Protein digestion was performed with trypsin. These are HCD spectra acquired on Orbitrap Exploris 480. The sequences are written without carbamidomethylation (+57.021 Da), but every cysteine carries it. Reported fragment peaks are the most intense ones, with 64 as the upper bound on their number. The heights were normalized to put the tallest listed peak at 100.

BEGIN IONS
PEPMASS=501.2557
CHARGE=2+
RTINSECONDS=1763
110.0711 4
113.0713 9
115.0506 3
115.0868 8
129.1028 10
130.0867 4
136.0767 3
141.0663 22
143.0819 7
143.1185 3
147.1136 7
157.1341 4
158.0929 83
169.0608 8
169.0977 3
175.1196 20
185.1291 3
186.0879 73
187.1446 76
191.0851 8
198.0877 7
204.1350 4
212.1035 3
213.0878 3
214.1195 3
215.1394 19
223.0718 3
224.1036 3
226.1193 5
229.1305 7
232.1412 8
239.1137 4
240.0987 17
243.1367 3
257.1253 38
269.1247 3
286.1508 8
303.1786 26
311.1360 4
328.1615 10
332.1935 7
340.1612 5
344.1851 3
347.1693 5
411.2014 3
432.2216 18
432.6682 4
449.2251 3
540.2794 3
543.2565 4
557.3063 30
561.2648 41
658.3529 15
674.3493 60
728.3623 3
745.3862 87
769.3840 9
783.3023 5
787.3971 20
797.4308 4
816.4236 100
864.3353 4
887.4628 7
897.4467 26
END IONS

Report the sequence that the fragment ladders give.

The precursor, m/z 501.2557 with charge state 2+, has neutral mass 1000.497 Da.

Series: y; read from: C-terminus; start: water plus a proton (19.018):
y1 175.1196: +156.1018 = R
y2 303.1786: +128.0590 = Q
y3 432.2216: +129.0430 = E
y4 561.2648: +129.0432 = E
y5 674.3493: +113.0845 = L/I
y6 745.3862: +71.0369 = A
y7 816.4236: +71.0374 = A
y8 887.4628: +71.0392 = A
From the last y ion to the whole peptide (MH+): 114.04 = N

b fragments, read from the N-terminus, starting with one proton (1.007):
b2 186.0879: +185.0806 = a gap that may be A + N, or G + Q (this step gives no order)
b3 257.1253: +71.0374 = A
b4 328.1615: +71.0362 = A

The matched sequence, NAAALEEQR, has a theoretical mass of 1000.494 Da. Telling L from I takes more than these masses.

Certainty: 99%
Fragment matches: 175.1196 = y1+, 303.1786 = y2+, 432.2216 = y3+, 561.2648 = y4+, 674.3493 = y5+, 745.3862 = y6+, 816.4236 = y7+, 887.4628 = y8+, 186.0879 = b2+, 257.1253 = b3+, 328.1615 = b4+, 286.1508 = y2-NH3+, 543.2565 = y4-H2O+, 728.3623 = y6-NH3+, 169.0608 = b2-NH3+, 239.1137 = b3-H2O+, 240.0987 = b3-NH3+, 311.1360 = b4-NH3+, 158.0929 = a2+, 229.1305 = a3+, 115.0868 = internal AA-CO, 143.0819 = internal AA, 157.1341 = internal AL-CO, 185.1291 = internal AL, 214.1195 = internal AAA, 215.1394 = internal LE-CO, 243.1367 = internal LE